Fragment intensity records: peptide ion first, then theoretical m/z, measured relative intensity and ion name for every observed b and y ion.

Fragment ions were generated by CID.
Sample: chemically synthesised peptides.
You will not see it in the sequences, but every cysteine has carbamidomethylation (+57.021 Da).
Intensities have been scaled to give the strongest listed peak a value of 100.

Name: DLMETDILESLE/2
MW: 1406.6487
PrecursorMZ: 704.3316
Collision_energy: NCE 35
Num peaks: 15
229.118 5 b2+
261.145 18 y2+
348.177 28 y3+
360.159 5 b3+
477.219 32 y4+
489.201 14 b4+
590.249 96 b5+
818.360 100 b7+
919.462 22 y8+
931.444 49 b8+
1048.505 12 y9+
1060.487 73 b9+
1147.519 34 b10+
1179.545 3 y10+
1260.603 28 b11+

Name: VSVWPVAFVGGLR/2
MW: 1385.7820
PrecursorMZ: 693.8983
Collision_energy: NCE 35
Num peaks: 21
286.176 7 b3+
345.224 2 y3+
402.246 6 y4+
409.748 2 y8++
458.274 4 y9++
472.255 26 b4+
501.314 4 y5+
551.314 18 y10++
569.308 3 b5+
600.848 3 y11++
644.364 2 y12++
648.383 9 y6+
668.377 3 b6+
719.420 5 y7+
739.414 4 b7+
818.488 4 y8+
886.482 3 b8+
915.541 100 y9+
985.551 3 b9+
1042.572 2 b10+
1101.620 10 y10+

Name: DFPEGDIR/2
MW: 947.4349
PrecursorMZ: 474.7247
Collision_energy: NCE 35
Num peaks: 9
175.119 2 y1+
263.103 15 b2+
288.203 7 y2+
343.677 100 y6++
460.251 3 y4+
489.198 1 b4+
589.294 2 y5+
661.246 2 b6+
686.347 42 y6+

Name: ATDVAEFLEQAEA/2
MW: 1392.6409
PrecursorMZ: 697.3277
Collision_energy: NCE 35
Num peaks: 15
387.187 10 b4+
418.193 13 y4+
458.225 21 b5+
547.236 46 y5+
587.267 100 b6+
660.320 64 y6+
734.336 56 b7+
807.388 85 y7+
847.420 56 b8+
936.431 23 y8+
976.462 31 b9+
1007.468 18 y9+
1104.521 10 b10+
1106.536 5 y10+
1175.558 15 b11+

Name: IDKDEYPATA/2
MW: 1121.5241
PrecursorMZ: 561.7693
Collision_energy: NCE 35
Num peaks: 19
191.103 9 y2+
229.118 4 b2+
262.140 2 y3+
357.213 2 b3+
359.193 54 y4+
431.203 3 b7++
466.722 4 b8++
472.240 6 b4+
505.227 3 y9++
517.245 82 b9++
522.256 21 y5+
601.283 18 b5+
651.298 4 y6+
764.346 100 b6+
766.325 5 y7+
861.399 5 b7+
894.420 13 y8+
932.436 32 b8+
1009.447 5 y9+

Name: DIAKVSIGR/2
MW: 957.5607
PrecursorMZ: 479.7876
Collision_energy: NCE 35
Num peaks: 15
175.119 2 y1+
229.118 16 b2+
232.140 4 y2+
300.155 7 b3+
330.214 20 y6++
345.224 6 y3+
365.732 55 y7++
422.274 42 y8++
428.250 8 b4+
432.257 70 y4+
527.319 16 b5+
531.325 100 y5+
614.351 2 b6+
659.420 29 y6+
730.457 32 y7+

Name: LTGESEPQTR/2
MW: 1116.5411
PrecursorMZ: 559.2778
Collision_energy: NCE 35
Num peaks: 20
215.139 23 b2+
272.160 1 b3+
276.167 4 y2+
359.180 3 y6++
401.203 30 b4+
404.225 4 y3+
423.701 3 y7++
452.212 18 y8++
488.235 26 b5+
501.278 100 y4+
502.736 64 y9++
617.278 27 b6+
630.321 21 y5+
714.330 4 b7+
717.353 55 y6+
842.389 3 b8+
846.395 9 y7+
903.417 99 y8+
943.437 3 b9+
1004.464 7 y9+

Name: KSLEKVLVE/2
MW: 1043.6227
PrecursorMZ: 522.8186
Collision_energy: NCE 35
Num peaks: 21
148.060 2 y1+
216.134 5 b2+
247.129 27 y2+
293.682 6 b5++
329.218 6 b3+
343.216 3 b6++
358.713 6 y6++
360.213 5 y3+
399.758 6 b7++
415.255 3 y7++
449.292 100 b8++
458.261 31 b4+
459.281 8 y4+
586.356 11 b5+
587.376 13 y5+
685.424 32 b6+
716.419 11 y6+
798.508 37 b7+
829.503 23 y7+
897.577 21 b8+
916.535 66 y8+

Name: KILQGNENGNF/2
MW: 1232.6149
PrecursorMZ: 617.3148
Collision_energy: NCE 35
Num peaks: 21
242.186 8 b2+
280.129 8 y2+
327.700 5 b6++
337.151 14 y3+
355.270 53 b3+
449.243 5 b8++
451.194 10 y4+
477.754 14 b9++
483.329 42 b4+
534.775 100 b10++
540.350 6 b5+
580.236 8 y5+
654.393 13 b6+
694.279 5 y6+
751.301 39 y7+
783.436 25 b7+
879.359 57 y8+
897.479 22 b8+
954.500 19 b9+
992.443 16 y9+
1068.543 14 b10+